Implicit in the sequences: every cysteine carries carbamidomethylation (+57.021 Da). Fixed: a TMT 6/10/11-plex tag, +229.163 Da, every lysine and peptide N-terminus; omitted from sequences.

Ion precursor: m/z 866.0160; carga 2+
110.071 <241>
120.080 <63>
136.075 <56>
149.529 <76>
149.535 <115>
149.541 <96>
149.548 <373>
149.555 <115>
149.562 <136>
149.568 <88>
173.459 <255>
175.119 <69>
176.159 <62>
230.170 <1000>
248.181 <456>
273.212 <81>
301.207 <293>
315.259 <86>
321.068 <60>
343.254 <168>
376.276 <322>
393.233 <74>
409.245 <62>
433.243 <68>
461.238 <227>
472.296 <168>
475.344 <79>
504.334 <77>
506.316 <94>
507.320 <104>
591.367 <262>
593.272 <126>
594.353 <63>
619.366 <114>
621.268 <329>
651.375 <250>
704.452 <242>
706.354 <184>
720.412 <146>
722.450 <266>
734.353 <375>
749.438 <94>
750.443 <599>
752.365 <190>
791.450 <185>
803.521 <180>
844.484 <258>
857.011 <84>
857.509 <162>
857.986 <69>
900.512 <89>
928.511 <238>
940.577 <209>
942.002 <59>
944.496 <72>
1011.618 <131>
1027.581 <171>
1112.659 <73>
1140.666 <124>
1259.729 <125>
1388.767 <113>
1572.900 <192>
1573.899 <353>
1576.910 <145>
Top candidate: LEFTAHVLSQK (confidence 99%)
Chemical formula: C74[13C]8H133N17[15N]2O21
Theoretical neutral mass: 1730.0133 Da
Matched intensity: 43%
Cleavages seen: 10 of 10
Protein's organism: Homo sapiens
Observed mass: 1730.017 Da
Order taken from the database: none
Assignments: tag ion (230.170), y1 (376.276), y3 (591.367), y4 (704.452), imm. H (110.071), b6 (928.511), y6 (940.577), b5 (791.450), y5 (803.521), b7 (1027.581), b1 (343.254), b2 (472.296), prec-NH3^2 (857.509), b4 (720.412), y7 (1011.618), y9 (1259.729), b8 (1140.666), b3 (619.366), y10 (1388.767), y7^2 (506.316), a6 (900.512), a1 (315.259), prec-H2O^2 (857.011), y2 (504.334), y8 (1112.659), imm. F (120.080)

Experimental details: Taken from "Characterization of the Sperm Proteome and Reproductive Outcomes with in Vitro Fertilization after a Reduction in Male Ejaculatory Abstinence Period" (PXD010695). The material is from Homo sapiens. The sample: material: sperm from semen; clinical group: normal. The protein sample was treated with trypsin for digestion. Fragment spectra were generated by HCD and measured on Orbitrap Fusion.